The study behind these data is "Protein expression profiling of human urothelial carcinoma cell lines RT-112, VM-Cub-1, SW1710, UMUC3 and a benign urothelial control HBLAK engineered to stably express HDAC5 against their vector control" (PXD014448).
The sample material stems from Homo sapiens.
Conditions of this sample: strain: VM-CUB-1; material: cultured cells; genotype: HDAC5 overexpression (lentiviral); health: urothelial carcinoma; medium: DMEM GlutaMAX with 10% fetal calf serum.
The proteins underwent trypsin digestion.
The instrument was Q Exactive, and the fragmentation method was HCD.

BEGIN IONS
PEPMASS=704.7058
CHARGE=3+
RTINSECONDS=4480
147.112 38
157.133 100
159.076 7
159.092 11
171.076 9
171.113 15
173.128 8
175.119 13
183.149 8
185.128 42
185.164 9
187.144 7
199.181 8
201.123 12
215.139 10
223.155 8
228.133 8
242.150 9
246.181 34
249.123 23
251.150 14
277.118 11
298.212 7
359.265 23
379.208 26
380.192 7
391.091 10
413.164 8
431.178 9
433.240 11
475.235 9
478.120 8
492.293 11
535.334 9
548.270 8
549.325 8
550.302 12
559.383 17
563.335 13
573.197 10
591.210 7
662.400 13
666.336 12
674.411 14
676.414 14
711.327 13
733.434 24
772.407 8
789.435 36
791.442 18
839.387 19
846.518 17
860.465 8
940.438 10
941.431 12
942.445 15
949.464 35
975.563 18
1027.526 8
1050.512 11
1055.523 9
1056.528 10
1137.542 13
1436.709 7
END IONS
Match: AILQHLGLESTC[+57.0215]DDSIIVK (99%)
Molecular formula: C91H154N24O31S
Monoisotopic mass: 2111.0933 Da
Precursor error: +1.1 ppm
Matched intensity: 64%
Cleavages seen: 15 of 18
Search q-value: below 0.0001
Taxon: Homo sapiens
Measured neutral mass: 2111.096 Da
Residues whose order the peaks leave open: A1-I2, Q4-H5, S15-I16
Assignments: {"147.112": "y1", "246.181": "y2", "359.265": "y3", "559.383": "y5", "674.411": "y6", "789.435": "y7", "949.464": "y8", "475.235": "y8++", "1050.512": "y9", "1137.542": "y10", "185.128": "b2", "298.212": "b3", "563.335": "b5", "676.414": "b6", "733.434": "b7", "846.518": "b8", "975.563": "b9", "772.407": "y7-NH3", "157.133": "a2", "535.334": "a5", "171.113": "int(LG)", "173.128": "int(SI-CO)", "201.123": "int(SI)", "223.155": "int(HL-CO)", "242.150": "int(LQ)", "251.150": "int(HL)", "379.208": "int(LQH)", "391.091": "int(C[+57.0215]DD)", "431.178": "int(DDSI)", "478.120": "int(C[+57.0215]DDS)", "492.293": "int(ILQH)"}